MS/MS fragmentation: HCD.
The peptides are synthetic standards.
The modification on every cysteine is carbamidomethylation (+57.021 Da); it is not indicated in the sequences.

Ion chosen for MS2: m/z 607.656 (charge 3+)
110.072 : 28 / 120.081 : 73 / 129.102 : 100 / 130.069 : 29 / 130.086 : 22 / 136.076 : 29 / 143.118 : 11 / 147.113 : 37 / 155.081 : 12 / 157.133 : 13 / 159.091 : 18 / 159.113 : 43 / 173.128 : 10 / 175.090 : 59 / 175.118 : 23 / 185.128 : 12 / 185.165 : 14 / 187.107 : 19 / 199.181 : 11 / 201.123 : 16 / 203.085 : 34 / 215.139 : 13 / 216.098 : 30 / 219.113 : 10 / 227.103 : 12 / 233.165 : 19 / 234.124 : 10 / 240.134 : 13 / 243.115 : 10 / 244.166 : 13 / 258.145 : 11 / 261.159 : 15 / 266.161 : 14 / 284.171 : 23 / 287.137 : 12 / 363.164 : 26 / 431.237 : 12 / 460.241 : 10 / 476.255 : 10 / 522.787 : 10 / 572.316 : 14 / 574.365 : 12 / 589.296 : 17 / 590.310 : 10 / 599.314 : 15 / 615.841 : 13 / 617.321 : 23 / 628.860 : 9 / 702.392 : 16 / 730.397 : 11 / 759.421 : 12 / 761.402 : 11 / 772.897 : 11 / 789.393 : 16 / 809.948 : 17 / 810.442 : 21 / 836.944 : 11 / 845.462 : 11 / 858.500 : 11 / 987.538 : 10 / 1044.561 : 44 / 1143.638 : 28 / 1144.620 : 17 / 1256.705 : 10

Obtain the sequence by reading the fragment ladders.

For precursor m/z 607.656 and charge 3+: neutral mass 1819.946 Da.

Start at 19.018 (water plus a proton) and follow the y series from the C-terminus:
y1 147.113: +128.095 = K
y2 284.171: +137.058 = H
y3 431.237: +147.066 = F
y4 617.321: +186.084 = W
y5 730.397: +113.076 = L/I
y6 858.500: +128.103 = K
y7 987.538: +129.038 = E
y8 1044.561: +57.023 = G
y9 1143.638: +99.077 = V
y10 1256.705: +113.067 = L/I
Whole peptide (MH+) minus the last y ion: 564.25 = residues left unassigned

What the steps support is <564.25>LVGEKLWFHK; they leave the rest open. Mass does not tell L from I, so L stands for either.

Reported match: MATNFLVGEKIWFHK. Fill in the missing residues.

Gap 564.25 -> MATNF (564.237)
The whole peptide comes to 1819.944 Da, against 1819.946 measured.

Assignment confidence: 0.99
Peak labels: y1 +K (147.113), y2 +H (284.171), y3 +F (431.237), y4 +W (617.321), y5 +I (730.397), y6 +K (858.500), y7 +E (987.538), y8 +G (1044.561), y8²⁺ (522.787), y9 +V (1143.638), y9²⁺ (572.316), y10 +L (1256.705), y10²⁺ (628.860), y11²⁺ +F (702.392), y12²⁺ +N (759.421), y13²⁺ +T (809.948), y14²⁺ +A (845.462), b2 +MA (203.085), y1-H2O (129.102), y1-NH3 (130.086), y2-H2O (266.161), y14-NH3²⁺ (836.944), a2 (175.090), int. TN (216.098), int. FL-CO (233.165), int. EK-H2O (240.134), int. EK (258.145), int. FL (261.159), int. ATN (287.137), int. TNF (363.164), H immonium (110.072), F immonium (120.081), W immonium (159.091)